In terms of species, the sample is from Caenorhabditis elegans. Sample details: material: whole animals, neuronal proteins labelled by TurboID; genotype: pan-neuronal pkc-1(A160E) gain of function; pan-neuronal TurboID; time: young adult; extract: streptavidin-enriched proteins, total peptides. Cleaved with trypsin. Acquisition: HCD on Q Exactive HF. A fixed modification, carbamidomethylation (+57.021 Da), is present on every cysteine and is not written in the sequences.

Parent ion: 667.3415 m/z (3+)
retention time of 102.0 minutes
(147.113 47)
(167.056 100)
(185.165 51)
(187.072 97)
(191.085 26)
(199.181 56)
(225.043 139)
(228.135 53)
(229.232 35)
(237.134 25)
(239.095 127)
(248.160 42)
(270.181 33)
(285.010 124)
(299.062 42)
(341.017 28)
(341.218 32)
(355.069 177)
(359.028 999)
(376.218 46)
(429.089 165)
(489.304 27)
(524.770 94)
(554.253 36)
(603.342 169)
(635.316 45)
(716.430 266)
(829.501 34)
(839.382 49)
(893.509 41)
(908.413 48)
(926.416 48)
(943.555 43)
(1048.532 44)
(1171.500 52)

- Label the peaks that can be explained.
  147.113 -> y1, 248.160 -> y2, 341.218 -> int NLI, 376.218 -> y3, 489.304 -> y4, 554.253 -> b5, 603.342 -> y5, 635.316 -> b6-18, 716.430 -> y6, 829.501 -> y7, 839.382 -> b8, 908.413 -> b9-18, 926.416 -> b9, 943.555 -> y8, 1171.500 -> b11

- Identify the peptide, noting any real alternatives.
  SIHESVGESMNLINLQTK (secure)

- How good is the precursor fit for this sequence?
  Calculated m/z 667.3421 implies an error of -0.9 ppm.

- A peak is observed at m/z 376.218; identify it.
  m/z 376.218: y3, the last 3 residues (QTK), charge 1+.